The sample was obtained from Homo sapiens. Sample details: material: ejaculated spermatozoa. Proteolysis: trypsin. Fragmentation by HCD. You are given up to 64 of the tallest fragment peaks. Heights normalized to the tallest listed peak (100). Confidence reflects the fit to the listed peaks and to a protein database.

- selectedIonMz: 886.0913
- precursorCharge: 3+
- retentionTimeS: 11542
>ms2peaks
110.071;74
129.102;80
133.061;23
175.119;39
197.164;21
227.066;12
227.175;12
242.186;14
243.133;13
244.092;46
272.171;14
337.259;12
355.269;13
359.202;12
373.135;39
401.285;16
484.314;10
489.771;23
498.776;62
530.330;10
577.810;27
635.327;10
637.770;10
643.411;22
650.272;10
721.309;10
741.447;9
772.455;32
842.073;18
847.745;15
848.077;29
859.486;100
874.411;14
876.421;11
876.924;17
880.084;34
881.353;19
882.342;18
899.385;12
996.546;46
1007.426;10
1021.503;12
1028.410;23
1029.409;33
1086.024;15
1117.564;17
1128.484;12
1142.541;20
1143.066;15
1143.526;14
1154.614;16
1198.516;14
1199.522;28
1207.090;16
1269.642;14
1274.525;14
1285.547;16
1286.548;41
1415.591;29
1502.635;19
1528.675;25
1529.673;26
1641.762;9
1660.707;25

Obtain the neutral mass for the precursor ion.
2655.252 Da. Working: subtract the proton mass 1.00728 from the m/z, then multiply by 3.

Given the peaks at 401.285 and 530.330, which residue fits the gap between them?
The two peaks differ by 129.045; this matches glutamate (E), residue mass 129.043.

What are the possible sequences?
- DQEIEMRENELDSAHSEIELLR 99%

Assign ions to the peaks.
y1	175.12
y3	401.29
y4	530.33
y5	643.41
y6	772.46
y7	859.49
y8	996.55
y8++	498.78
y10	1154.61
y10++	577.81
y11	1269.64
y11++	635.33
y17++	1021.50
y18++	1086.02
y20++	1207.09
y21+++	847.75
b2	244.09
b3	373.14
b10	1274.53
b10++	637.77
b12	1502.64
b14	1660.71
b15++	899.39
b17++	1007.43
b19++	1128.48
y8-H2O++	489.77
b2-NH3	227.07
precursor-H2O+++	880.08
internal LL	227.18
internal EI	243.13
immonium H	110.07
y21+++ isotope	848.08